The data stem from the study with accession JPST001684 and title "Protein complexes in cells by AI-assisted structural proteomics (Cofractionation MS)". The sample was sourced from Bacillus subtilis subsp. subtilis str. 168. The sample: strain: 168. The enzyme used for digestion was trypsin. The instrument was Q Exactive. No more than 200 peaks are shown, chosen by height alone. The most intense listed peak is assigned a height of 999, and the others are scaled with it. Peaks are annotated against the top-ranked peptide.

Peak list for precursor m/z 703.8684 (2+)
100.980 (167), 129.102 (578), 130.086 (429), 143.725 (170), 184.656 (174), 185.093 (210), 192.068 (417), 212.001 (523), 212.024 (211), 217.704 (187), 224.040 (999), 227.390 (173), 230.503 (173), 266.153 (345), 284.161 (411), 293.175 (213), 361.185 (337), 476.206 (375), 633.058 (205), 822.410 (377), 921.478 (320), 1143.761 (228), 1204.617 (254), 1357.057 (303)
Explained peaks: 361.185 y3 +GER, 476.206 y4 +D, 822.410 y7 +AFK, 921.478 y8 +V, 1204.617 y11 +PSV, 185.093 b2-H2O, 284.161 PSV internal
Ranking:
1. TTPSVVAFKDGER [0.90]
PTMs: none
Molecular formula: C61H99N17O21
Calculated monoisotopic mass: 1405.7201 Da
Precursor mass error: +1.5 ppm
Share of listed intensity explained: 29%
Protein match: Chaperone protein DnaK (dnaK, A0A059XSW6)
Observed mass: 1405.722 Da
Order taken from the database: P3-V5, A7-K9, G11-R13